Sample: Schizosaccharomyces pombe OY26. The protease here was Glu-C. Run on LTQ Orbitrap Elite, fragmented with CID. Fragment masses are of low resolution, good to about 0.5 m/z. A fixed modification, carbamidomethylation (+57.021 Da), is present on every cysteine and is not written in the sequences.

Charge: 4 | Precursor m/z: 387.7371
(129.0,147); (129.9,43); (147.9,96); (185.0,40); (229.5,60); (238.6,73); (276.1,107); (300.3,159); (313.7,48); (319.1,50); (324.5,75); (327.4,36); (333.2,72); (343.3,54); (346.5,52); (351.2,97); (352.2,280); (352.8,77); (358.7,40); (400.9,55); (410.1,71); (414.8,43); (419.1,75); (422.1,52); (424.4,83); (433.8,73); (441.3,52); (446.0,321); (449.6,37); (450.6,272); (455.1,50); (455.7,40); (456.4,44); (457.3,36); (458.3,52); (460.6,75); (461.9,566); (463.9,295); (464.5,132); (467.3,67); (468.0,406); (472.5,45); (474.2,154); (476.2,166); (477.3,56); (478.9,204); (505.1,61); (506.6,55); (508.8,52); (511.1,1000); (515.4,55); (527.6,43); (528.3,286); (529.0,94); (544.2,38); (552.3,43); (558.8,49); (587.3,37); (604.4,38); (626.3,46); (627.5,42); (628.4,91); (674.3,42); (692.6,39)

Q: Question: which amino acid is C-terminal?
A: E (glutamate).

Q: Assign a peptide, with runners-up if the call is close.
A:
1. QGVRKIYVKSIKE - 99%

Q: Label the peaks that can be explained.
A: 468.0 b12^3 | 463.9 b8-H2O^2 | 528.3 b9-NH3^2 or b9-H2O^2 | 352.2 y6^2 | 476.2 y4 | 474.2 y12^3 | 276.1 y2 | 147.9 y1 | 477.3 y4 13C | 441.3 b4 | 604.4 y5

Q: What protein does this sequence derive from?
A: Ribonucleoside-diphosphate reductase small chain (suc22, P36603), residues 25 to 37.